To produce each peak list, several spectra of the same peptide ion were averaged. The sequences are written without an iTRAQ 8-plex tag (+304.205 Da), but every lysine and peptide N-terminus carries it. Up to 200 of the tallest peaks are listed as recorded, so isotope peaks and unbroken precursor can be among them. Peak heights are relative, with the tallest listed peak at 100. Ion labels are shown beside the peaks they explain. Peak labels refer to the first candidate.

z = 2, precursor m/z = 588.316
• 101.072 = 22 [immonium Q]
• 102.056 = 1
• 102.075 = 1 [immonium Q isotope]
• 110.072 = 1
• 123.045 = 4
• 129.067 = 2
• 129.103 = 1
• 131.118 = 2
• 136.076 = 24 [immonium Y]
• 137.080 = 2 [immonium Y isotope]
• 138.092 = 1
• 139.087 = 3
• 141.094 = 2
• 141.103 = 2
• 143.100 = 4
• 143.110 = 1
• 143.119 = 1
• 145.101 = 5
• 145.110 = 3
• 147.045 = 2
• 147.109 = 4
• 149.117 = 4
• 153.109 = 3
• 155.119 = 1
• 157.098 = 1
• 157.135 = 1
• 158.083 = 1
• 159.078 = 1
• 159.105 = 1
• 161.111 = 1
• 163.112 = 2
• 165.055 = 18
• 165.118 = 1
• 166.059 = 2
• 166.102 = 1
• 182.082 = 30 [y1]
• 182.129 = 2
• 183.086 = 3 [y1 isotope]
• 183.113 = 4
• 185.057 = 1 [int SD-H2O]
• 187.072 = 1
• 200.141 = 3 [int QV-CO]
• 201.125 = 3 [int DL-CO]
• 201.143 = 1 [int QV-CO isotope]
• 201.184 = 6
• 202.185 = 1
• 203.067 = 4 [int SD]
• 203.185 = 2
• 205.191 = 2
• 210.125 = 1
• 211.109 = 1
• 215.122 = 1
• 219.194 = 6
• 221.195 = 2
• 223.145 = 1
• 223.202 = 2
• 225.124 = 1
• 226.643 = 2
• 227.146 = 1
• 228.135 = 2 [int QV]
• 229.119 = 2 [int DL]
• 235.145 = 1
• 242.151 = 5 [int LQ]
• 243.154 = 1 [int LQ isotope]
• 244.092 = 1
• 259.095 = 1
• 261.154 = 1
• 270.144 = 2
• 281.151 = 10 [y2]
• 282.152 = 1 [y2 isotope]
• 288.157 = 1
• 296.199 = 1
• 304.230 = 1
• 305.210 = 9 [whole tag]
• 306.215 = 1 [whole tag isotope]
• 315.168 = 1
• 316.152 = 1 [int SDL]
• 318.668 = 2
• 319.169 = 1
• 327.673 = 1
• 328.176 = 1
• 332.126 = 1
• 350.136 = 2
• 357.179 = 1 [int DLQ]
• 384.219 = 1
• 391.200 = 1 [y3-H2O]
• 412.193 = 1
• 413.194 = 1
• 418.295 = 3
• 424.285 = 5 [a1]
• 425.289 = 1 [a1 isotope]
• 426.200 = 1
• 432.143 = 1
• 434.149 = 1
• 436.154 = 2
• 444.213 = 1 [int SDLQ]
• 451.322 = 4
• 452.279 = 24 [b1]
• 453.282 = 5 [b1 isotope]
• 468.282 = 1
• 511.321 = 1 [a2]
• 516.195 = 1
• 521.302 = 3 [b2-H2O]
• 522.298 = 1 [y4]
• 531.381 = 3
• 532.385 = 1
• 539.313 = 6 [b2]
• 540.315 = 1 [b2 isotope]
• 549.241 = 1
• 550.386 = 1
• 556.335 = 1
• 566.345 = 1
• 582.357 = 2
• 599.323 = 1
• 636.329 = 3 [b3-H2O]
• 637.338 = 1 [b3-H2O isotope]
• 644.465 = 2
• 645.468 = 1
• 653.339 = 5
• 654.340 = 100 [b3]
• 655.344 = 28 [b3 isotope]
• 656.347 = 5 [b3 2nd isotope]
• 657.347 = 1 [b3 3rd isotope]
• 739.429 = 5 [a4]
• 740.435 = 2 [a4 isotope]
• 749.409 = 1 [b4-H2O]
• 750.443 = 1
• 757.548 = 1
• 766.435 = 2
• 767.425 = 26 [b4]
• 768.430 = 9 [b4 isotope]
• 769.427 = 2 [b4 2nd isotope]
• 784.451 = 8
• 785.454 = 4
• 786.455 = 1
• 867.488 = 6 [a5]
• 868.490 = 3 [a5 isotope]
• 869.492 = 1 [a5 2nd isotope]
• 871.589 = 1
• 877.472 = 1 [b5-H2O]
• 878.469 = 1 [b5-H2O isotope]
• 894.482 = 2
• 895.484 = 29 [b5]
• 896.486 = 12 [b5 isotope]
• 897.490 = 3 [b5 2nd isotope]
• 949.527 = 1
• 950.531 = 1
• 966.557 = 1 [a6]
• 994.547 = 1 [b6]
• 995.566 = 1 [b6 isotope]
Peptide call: FSDLQVY (0.99)
Modified residues: only the fixed ones | Molecular formula: C48[13C]7H82N11[15N]O16 | Calculated mass: 1174.6177 Da | Share of listed intensity explained: 71%

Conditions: Sample organism: Escherichia coli. Peptide fragmentation: HCD.